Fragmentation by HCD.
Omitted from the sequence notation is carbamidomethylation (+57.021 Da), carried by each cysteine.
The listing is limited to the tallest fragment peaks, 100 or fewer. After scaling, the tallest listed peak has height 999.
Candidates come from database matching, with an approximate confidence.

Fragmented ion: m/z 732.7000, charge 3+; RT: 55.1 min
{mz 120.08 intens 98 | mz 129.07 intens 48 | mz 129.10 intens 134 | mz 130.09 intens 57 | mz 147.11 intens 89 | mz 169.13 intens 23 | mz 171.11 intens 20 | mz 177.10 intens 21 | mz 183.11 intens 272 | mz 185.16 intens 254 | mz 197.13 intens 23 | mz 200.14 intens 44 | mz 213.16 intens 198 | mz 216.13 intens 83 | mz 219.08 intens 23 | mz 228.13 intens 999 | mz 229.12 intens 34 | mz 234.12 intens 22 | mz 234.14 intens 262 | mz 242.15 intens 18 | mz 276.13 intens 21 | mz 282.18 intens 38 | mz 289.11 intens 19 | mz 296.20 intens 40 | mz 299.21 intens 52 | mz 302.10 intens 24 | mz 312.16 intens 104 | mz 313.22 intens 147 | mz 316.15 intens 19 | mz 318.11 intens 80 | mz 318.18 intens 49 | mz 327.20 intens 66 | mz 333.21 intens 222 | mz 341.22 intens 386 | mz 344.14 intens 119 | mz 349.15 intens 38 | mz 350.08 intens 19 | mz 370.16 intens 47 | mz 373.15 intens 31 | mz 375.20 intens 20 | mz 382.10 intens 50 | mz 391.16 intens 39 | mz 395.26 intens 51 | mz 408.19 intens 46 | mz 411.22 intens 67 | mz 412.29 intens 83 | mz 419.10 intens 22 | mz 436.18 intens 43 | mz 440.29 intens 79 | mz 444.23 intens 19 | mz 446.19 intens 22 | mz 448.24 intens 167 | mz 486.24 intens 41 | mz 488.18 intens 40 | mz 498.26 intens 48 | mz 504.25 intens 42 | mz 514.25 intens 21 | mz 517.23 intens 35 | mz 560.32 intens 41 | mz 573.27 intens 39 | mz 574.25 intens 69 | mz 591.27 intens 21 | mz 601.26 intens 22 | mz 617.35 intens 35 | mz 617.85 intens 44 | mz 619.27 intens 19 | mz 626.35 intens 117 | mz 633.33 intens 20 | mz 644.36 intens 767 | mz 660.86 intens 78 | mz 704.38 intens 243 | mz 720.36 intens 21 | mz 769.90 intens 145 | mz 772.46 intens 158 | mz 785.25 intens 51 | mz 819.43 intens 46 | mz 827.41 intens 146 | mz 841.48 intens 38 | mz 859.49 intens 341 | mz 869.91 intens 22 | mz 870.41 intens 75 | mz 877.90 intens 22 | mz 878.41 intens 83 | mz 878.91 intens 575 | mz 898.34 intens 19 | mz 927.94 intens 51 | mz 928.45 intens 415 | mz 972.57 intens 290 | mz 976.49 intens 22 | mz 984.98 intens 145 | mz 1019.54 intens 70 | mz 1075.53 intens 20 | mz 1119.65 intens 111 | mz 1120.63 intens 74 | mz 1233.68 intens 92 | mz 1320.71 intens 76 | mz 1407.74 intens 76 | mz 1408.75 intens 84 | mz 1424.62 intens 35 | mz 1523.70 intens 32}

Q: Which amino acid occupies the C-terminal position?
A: Lysine, i.e. K.

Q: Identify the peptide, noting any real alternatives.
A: AVLVCDMSSNFLSKPVDVSK
ID confidence: 90%
Other possibilities: none found

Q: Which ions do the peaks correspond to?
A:
| m/z | ion |
|---|---|
| 120.08 | Imm-F |
| 129.10 | y1-H2O |
| 130.09 | y1-NH3 |
| 147.11 | y1 |
| 171.11 | b2 |
| 216.13 | y2-H2O |
| 234.14 | y2 |
| 289.11 | int SSN |
| 312.16 | int PVD |
| 333.21 | y3 |
| 349.15 | int SNF |
| 375.20 | int NFL |
| 411.22 | int PVDV |
| 436.18 | int SSNF |
| 448.24 | y4 |
| 498.26 | int PVDVS |
| 560.32 | y10^2+ |
| 617.35 | y11^2+ |
| 617.85 | y11^2+ isotope |
| 626.35 | y6-H2O |
| 644.36 | y6 |
| 660.86 | y12^2+ |
| 704.38 | y13^2+ |
| 769.90 | y14^2+ |
| 772.46 | y7 |
| 827.41 | y15^2+ |
| 841.48 | y8-H2O |
| 859.49 | y8 |
| 972.57 | y9 |
| 1233.68 | y11 |
| 1320.71 | y12 |
| 1407.74 | y13 |
| 1408.75 | y13 isotope |